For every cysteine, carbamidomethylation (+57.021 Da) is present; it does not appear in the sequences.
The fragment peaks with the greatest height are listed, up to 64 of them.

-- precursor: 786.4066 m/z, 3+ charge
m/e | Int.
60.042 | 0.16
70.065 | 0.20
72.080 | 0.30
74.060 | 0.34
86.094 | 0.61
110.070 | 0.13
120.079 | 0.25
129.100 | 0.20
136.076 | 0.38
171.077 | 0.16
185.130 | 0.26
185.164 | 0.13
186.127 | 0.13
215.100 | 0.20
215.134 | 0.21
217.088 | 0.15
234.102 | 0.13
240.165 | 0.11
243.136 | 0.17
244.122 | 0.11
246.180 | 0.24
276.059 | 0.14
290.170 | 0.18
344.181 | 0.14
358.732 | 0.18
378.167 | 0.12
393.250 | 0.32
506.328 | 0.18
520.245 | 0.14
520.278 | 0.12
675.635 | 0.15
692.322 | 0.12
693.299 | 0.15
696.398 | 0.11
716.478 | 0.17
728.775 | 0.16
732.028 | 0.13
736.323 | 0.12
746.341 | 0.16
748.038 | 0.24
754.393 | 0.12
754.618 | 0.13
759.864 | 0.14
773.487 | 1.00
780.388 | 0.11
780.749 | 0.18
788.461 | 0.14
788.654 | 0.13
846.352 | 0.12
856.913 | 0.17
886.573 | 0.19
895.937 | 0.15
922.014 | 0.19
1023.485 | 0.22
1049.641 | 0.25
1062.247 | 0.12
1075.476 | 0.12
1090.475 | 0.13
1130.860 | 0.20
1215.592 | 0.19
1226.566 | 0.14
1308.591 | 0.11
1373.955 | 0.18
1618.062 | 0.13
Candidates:
1) GKETEFSVDVSEYLGPLLFVK (99%)
Elemental formula: C110H169N23O34 | Calculated monoisotopic mass: 2356.2202 Da | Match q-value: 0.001 | Measured neutral mass: 2356.198 Da | Residues whose order the peaks leave open: G1-K2, E3-F6, S7-E12, P16-L17
Labelled peaks: 70.065 -> immonium P, 72.080 -> immonium V, 74.060 -> y1++, 86.094 -> immonium L/I, 120.079 -> immonium F, 129.100 -> y1-H2O, 136.076 -> immonium Y, 186.127 -> b2, 215.100 -> internal-VD, 246.180 -> y2, 378.167 -> internal-TEF, 393.250 -> y3, 506.328 -> y4, 692.322 -> b6, 716.478 -> y6, 736.323 -> b13++, 773.487 -> y7, 780.749 -> parent-NH3+++, 886.573 -> y8, 1049.641 -> y9, 1075.476 -> b10-NH3, 1308.591 -> b12

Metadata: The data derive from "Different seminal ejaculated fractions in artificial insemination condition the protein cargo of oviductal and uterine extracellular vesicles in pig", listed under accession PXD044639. Sample: Sus scrofa domesticus. Sample details: strain: Large White x Landrace crossbred sows; time: day 6 after onset of estrus or insemination; method: Agilent 6550 Q-TOF, reversed-phase C18, positive ESI, auto MS/MS. The digest was prepared with trypsin. Fragmentation | CID.